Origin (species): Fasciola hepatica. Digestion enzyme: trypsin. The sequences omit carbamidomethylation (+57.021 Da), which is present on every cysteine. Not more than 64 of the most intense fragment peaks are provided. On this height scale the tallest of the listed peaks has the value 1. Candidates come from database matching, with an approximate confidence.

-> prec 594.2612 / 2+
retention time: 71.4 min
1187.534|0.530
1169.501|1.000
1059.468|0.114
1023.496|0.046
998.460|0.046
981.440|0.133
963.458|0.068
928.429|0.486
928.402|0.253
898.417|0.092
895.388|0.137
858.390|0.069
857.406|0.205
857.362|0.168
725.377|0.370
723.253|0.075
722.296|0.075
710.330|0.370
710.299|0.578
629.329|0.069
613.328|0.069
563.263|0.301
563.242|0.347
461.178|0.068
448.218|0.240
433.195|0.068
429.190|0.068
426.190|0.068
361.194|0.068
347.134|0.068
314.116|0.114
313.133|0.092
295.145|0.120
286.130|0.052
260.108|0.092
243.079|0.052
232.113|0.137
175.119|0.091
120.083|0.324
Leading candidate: QMAFFDSGER (99%)
Mods: none
Chemical formula: C51H74N14O17S
Monoisotopic mass: 1186.5077 Da
Precursor error: +0.1 ppm
Matched intensity: 43%
Cleavages seen: 7 of 9
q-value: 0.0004
From protein: T-cell immunomodulatory protein (D915_001347, A0A4E0RM90)
Residues: 530-539
Residues whose order the peaks leave open: S7-E9
Ion assignments: 175.12 y1 +R | 448.22 y4 +SGE | 563.24 y5 +D | 710.30 y6 +F | 857.36 y7 +F | 429.19 y7++ | 928.43 y8 +A | 1059.47 y9 +M | 260.11 b2 +QM | 243.08 b2-NH3 | 313.13 b3-H2O | 314.12 b3-NH3 | 461.18 b4-NH3 | 722.30 b6-H2O | 232.11 a2 | 295.15 internal-FF | 120.08 imm F